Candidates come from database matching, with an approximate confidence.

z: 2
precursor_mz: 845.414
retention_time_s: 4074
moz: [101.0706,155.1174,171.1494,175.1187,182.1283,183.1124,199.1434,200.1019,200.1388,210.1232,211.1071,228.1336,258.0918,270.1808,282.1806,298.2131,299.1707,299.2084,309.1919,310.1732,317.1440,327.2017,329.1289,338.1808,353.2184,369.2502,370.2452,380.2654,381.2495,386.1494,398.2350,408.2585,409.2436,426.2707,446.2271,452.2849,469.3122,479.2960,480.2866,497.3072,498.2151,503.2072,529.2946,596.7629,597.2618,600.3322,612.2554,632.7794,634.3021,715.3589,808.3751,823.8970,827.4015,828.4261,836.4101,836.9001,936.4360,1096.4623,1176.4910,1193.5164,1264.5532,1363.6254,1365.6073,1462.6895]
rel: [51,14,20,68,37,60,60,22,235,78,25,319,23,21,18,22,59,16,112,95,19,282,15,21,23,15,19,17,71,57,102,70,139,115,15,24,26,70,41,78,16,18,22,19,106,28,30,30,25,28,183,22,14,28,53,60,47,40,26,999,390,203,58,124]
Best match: QVVVAPC[+57.0215]QPVNC[+57.0215]YR, probability 99%
Modified residues: carbamidomethylation on C7 and carbamidomethylation on C12; Elemental formula: C72H116N22O21S2; Calculated monoisotopic mass: 1688.8127 Da; Cleavages seen: 11 of 13; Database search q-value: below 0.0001
Identified fragments: a1 (101.0706), int(VV-CO) (171.1494), y1 (175.1187), int(VV) (199.1434), a2 (200.1388), b2-H2O (210.1232), b2-NH3 (211.1071), b2 (228.1336), int(PC[+57.0215]) (258.0918), int(VVA) (270.1808), int(VVV) (298.2131), a3 (299.2084), b3-H2O (309.1919), b3-NH3 (310.1732), b3 (327.2017), int(APC[+57.0215]) (329.1289), y2 (338.1808), int(VVVA) (369.2502), int(PC[+57.0215]Q) (386.1494), b4-H2O (408.2585), b4-NH3 (409.2436), b4 (426.2707), a5 (469.3122), b5-H2O (479.2960), b5 (497.3072), y3 (498.2151), y9(2+) (597.2618), y4 (612.2554), y10(2+) (632.7794), y6 (808.3751), p-H2O(2+) (836.4101), p-NH3(2+) (836.9001), y7 (936.4360), y8 (1096.4623), y9-NH3 (1176.4910), y9 (1193.5164), y10 (1264.5532), y11 (1363.6254), y12 (1462.6895)

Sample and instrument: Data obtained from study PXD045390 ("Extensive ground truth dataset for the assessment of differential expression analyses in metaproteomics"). Proteolysis: trypsin. Note that the data were acquired on Orbitrap Exploris 480 with HCD fragmentation.